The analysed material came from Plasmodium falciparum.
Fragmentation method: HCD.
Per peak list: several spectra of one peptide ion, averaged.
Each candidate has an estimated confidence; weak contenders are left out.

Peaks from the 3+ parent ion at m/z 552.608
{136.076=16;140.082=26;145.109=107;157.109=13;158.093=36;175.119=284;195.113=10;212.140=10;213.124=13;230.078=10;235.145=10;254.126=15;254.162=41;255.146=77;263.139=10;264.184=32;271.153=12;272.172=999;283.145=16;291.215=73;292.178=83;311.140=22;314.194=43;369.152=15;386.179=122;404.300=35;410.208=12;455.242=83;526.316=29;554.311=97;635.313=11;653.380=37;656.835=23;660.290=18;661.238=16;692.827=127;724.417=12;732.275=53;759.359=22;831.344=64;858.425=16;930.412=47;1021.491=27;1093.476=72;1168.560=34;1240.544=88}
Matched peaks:
175.119	y1 +R
272.172	y2 +P
292.178	b1 +(+144.10)-F
455.242	b2 +Y
554.311	b3 +V
653.380	b4 +V
724.417	b5 +A
635.313	b9^2
692.827	b10^2 +D
157.109	y1-18
158.093	y1-17
254.162	y2-18
255.146	y2-17
264.184	a1
526.316	a3
230.078	int(DN)
235.145	int(YV-28)
263.139	int(YV)
271.153	int(NR)
386.179	int(DNR)
136.076	Imm-Y
145.109	whole tag
Assignment: (+144.10)-FYVVAC(+57.02)DNRDPR, confident
Modified residues: an iTRAQ 4-plex tag on the N-terminus and carbamidomethylation on C6 | Explained intensity: 74% | Bond coverage: 8 of 11